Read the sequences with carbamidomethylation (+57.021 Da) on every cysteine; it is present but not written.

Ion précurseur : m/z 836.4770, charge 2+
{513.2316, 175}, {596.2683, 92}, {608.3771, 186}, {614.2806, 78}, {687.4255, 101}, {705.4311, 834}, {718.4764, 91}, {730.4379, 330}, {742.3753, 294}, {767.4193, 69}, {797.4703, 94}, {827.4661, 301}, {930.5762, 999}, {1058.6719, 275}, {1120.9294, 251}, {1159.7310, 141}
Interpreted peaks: y6 608.38; y7 +P 705.43; y9 +PK 930.58; y10 +K 1058.67; y11 +T 1159.73; y15 2+ 730.44; b6 513.23; b7 +T 614.28; b8 +K 742.38; b7-H2O 596.27; parent-H2O 2+ 827.47
Proposed peptide: PDGATATKPKPPPIGPK, high
Modifications: none | Molecular formula: C76H126N20O22 | Calculated mass: 1670.9356 Da | Precursor error: +2.3 ppm | Intensity explained: 86% | Backbone bonds with an ion: 6 of 16 | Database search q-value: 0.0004 | Precursor neutral mass: 1670.939 Da | Termini: one end was not made by the enzyme

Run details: The material is from Arabidopsis thaliana. Experimental condition: strain: Col-0; time: 2.5 weeks growth; medium: soil, 16 hour photoperiod. Enzymatic digestion was performed using trypsin. Instrument | Q Exactive.